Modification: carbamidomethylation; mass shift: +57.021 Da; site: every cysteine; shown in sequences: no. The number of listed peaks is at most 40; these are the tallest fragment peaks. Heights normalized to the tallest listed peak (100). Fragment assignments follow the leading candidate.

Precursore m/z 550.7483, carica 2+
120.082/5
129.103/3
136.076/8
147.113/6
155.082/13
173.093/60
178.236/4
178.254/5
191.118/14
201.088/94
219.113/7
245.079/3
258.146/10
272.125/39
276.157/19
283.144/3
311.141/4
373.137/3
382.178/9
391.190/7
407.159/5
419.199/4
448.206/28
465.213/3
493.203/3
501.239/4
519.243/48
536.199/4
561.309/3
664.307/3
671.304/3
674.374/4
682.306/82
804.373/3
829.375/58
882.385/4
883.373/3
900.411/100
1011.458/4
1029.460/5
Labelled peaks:
y1 +K: 147.113
y2 +E: 276.157
y4 +GD: 448.206
y5 +A: 519.243
y6 +Y: 682.306
y7 +F: 829.375
y8 +A: 900.411
y9 +E: 1029.460
b2 +AE: 201.088
b3 +A: 272.125
b4 +F: 419.199
y1-H2O: 129.103
y2-H2O: 258.146
a2: 173.093
internal AF-CO: 191.118
internal AF: 219.113
internal DE: 245.079
internal FY-CO: 283.144
internal FY: 311.141
internal AGDE: 373.137
internal AFY: 382.178
internal YAGD: 407.159
immonium F: 120.082
immonium Y: 136.076
Likeliest peptide: AEAFYAGDEK 0.99
PTMs: none
Molecular formula: C49H69N11O18
Calculated mass: 1099.4822 Da
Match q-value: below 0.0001
From protein: 2-oxoglutarate dehydrogenase, mitochondrial (ogdh-1, O61199)
Residues: 394-403
Precursor neutral mass: 1099.482 Da
Residues whose order the peaks leave open: G7-D8

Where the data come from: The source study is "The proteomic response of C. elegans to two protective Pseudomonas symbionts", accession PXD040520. The sample originates from Caenorhabditis elegans. The sample: material: whole body; genotype: wild type; treatment: Escherichia coli OP50 (control); time: 12 h post L4 (young adult); medium: peptone-free medium plates. Digestion was done with trypsin. The peptide ions were fragmented by HCD; the mass spectrometer was Orbitrap Fusion Lumos.